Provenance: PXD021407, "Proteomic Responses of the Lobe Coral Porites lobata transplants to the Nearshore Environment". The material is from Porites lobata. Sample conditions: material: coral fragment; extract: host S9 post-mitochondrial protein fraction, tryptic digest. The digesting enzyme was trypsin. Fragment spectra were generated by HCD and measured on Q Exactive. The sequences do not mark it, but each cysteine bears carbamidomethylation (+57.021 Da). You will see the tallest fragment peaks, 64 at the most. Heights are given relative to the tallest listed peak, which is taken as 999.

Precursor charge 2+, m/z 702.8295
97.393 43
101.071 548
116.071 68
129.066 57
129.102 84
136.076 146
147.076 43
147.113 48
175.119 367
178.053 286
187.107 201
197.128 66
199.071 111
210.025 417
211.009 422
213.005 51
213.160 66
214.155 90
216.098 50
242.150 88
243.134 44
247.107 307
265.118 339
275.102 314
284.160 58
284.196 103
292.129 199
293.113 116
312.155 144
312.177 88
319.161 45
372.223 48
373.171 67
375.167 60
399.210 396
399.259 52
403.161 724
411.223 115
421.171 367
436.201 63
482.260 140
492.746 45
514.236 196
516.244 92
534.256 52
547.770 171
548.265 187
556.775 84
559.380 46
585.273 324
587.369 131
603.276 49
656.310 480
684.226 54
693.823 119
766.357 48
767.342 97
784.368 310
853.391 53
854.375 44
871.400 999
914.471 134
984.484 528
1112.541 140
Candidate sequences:
1. EYQLSQAADSHR - firm
Monoisotopic mass: 1403.6430 Da
Error: +1.1 ppm
Share of listed intensity explained: 69%
Bond coverage: 10 of 11
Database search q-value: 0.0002
Neutral mass: 1403.644 Da
Stretches of unproven order: E1-Y2
Annotation:
* 101.071 = imm(Q)
* 136.076 = imm(Y)
* 175.119 = y1+
* 214.155 = internal QL-CO
* 216.098 = internal SQ
* 242.150 = internal QL
* 265.118 = a2+
* 275.102 = b2-H2O+
* 292.129 = internal YQ
* 293.113 = b2+
* 312.177 = y2+
* 399.210 = y3+
* 403.161 = b3-H2O+
* 421.171 = b3+
* 436.201 = y8++
* 492.746 = y9++
* 514.236 = y4+
* 516.244 = b4-H2O+
* 534.256 = b4+
* 547.770 = y10-H2O++
* 548.265 = y10-NH3++
* 556.775 = y10++
* 585.273 = y5+
* 603.276 = b5-H2O+
* 656.310 = y6+
* 693.823 = precursor-H2O++
* 766.357 = y7-H2O+
* 767.342 = y7-NH3+
* 784.368 = y7+
* 853.391 = y8-H2O+
* 854.375 = y8-NH3+
* 871.400 = y8+
* 984.484 = y9+
* 1112.541 = y10+